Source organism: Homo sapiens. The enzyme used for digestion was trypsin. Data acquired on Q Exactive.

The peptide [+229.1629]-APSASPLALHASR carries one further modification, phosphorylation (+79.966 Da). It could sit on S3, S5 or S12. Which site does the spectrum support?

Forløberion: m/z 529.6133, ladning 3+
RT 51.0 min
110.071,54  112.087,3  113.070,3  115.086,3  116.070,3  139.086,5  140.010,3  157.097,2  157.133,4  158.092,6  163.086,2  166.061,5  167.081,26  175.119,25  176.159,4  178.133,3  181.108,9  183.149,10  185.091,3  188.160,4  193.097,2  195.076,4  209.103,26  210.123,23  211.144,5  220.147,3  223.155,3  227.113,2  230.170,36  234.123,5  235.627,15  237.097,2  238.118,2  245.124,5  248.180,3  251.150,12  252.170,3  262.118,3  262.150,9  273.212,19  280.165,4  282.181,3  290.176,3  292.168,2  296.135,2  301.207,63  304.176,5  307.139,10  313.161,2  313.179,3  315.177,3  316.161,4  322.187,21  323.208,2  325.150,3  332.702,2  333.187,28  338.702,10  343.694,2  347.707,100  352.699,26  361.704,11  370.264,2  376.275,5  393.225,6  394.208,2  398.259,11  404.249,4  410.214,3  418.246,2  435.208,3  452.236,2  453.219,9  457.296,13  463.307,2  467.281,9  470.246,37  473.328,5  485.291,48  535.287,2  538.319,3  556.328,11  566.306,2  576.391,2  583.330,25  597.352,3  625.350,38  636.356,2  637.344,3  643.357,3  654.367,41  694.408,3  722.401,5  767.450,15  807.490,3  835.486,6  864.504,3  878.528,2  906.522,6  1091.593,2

Site: S5. Peptide: [+229.1629]-APSAS[+79.9663]PLALHASR. Compatible with b3 at 485.291 and b4 at 556.328: S5. Not compatible: S3. The signal assigned to y3 at 333.187, y4 at 470.246 and y6 at 654.367 is compatible with S5 and not with S12.

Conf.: confident
Fragment assignments:
175.119 → y1
262.150 → y2
333.187 → y3
470.246 → y4
235.627 → y4++
583.330 → y5
292.168 → y5++
654.367 → y6
767.450 → y7
864.504 → y8
301.207 → b1
398.259 → b2
485.291 → b3
556.328 → b4
158.092 → y1-NH3
245.124 → y2-NH3
315.177 → y3-H2O
316.161 → y3-NH3
452.236 → y4-H2O
453.219 → y4-NH3
227.113 → y4-NH3++
566.306 → y5-NH3
636.356 → y6-H2O
637.344 → y6-NH3
1091.593 → y11-H3PO4
467.281 → b3-H2O
538.319 → b4-H2O
625.350 → b5-H3PO4
722.401 → b6-H3PO4
835.486 → b7-H3PO4
906.522 → b8-H3PO4
273.212 → a1
370.264 → a2
457.296 → a3
157.097 → internal PS-CO
167.081 → internal PS-H2O
181.108 → internal HA-CO
183.149 → internal PL-CO
185.091 → internal PS
209.103 → internal HA
211.144 → internal PL
223.155 → internal LH-CO
251.150 → internal LH
282.181 → internal PLA
296.135 → internal HAS
322.187 → internal ALH
393.225 → internal ALHA
110.071 → imm H
112.087 → imm R-NH3
230.170 → whole tag